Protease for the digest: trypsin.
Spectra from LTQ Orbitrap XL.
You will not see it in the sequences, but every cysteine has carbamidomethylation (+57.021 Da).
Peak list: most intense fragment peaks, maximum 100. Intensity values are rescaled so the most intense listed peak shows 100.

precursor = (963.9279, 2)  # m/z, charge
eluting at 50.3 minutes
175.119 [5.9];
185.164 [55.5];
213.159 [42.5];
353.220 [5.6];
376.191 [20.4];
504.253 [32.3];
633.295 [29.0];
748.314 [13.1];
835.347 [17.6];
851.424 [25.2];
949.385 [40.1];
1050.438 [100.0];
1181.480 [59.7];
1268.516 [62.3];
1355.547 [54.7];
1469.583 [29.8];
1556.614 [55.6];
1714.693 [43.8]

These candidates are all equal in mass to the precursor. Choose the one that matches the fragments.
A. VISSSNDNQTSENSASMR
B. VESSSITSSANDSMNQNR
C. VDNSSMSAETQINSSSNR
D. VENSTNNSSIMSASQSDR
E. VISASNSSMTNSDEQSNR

Which one? E, VISASNSSMTNSDEQSNR. Ion types: b and y; matched: 3 for A, 1 for B, 2 for C, 1 for D and 15 for E.

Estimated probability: 99%
Peaks accounted for: y1+ = 175.119, a2+ = 185.164, b2+ = 213.159, b4-H2O+ = 353.220, y3+ = 376.191, y4+ = 504.253, y5+ = 633.295, y6+ = 748.314, y7+ = 835.347, y8+ = 949.385, y9+ = 1050.438, y10+ = 1181.480, y11+ = 1268.516, y12+ = 1355.547, y13+ = 1469.583, y14+ = 1556.614, y16+ = 1714.693